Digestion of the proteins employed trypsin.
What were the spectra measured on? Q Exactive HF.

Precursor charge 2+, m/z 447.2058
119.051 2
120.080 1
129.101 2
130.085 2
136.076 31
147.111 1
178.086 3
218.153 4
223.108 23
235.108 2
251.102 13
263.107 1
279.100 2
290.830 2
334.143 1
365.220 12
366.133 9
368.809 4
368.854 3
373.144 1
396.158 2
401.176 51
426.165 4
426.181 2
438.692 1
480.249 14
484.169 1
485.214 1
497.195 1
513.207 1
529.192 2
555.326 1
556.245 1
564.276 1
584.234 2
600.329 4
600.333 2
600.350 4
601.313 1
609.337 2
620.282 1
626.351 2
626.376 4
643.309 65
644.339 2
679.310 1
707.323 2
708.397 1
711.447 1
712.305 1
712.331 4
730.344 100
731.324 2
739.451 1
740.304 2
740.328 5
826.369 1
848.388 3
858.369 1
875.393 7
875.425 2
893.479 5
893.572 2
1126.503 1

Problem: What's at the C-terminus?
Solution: K, lysine.

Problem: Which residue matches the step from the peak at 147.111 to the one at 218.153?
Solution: Gap 71.042: alanine (A), residue mass 71.037.

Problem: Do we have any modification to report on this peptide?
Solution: Nope.

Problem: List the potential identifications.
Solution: YSYDFAK, 99%

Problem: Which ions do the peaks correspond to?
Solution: [(120.08, "immonium F"), (130.09, "y(1)-NH3"), (136.08, "immonium Y"), (147.11, "y(1)"), (218.15, "y(2)"), (223.11, "a(2)"), (251.10, "b(2)"), (279.10, "int. YD"), (334.14, "int. DFA"), (365.22, "y(3)"), (366.13, "int. SYD"), (396.16, "b(3)-H2O"), (426.17, "int. YDF"), (438.69, "precursor-NH3^2"), (480.25, "y(4)"), (529.19, "b(4)"), (643.31, "y(5)"), (712.33, "y(6)-H2O"), (730.34, "y(6)")]

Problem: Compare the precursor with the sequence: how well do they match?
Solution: That is an error of +0.4 ppm, since the calculated m/z is 447.2056.

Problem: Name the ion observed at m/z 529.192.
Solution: The peak at m/z 529.192 is the ion b(4), which here means the first 4 residues (YSYD), charge 1+.